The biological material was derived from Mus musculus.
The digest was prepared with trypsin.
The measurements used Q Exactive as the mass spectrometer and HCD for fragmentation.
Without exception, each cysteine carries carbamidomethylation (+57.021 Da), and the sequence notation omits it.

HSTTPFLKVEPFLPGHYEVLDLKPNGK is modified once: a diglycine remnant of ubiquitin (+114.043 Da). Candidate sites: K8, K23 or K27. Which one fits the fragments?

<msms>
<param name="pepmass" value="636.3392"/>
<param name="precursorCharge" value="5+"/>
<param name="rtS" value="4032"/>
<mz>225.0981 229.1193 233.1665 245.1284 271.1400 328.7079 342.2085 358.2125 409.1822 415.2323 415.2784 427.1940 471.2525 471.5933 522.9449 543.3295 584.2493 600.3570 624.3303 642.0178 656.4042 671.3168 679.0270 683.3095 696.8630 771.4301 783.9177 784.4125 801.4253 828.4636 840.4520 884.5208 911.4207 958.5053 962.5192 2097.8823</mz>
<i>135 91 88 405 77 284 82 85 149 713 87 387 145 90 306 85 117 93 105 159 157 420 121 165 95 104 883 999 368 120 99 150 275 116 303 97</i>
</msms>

Answer: K8 (HSTTPFLK(+114.04)VEPFLPGHYEVLDLKPNGK). Compatible with y6^2+ at 328.7079, y14^3+ at 522.9449 and y14^2+ at 783.9177: K8. Not compatible: K23. Supporting ion data: y4 at 415.2323, y14^3+ at 522.9449 and y14^2+ at 783.9177. Fit: K8, not K27.

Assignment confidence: 99%
Assignments: 225.0981 (b2), 229.1193 (int(VE)), 245.1284 (int(PF)), 328.7079 (y6^2+), 358.2125 (int(PFL)), 409.1822 (b4-H2O), 415.2323 (y4), 427.1940 (b4), 471.5933 (y12^3+), 522.9449 (y14^3+), 543.3295 (y5), 584.2493 (int(PGHYE)), 642.0178 (y17^3+), 656.4042 (y6), 671.3168 (b6), 771.4301 (y7), 783.9177 (y14^2+), 784.4125 (b7), 828.4636 (int(PFLK(+114.04)VE)), 840.4520 (y15^2+), 884.5208 (y8), 962.5192 (y17^2+)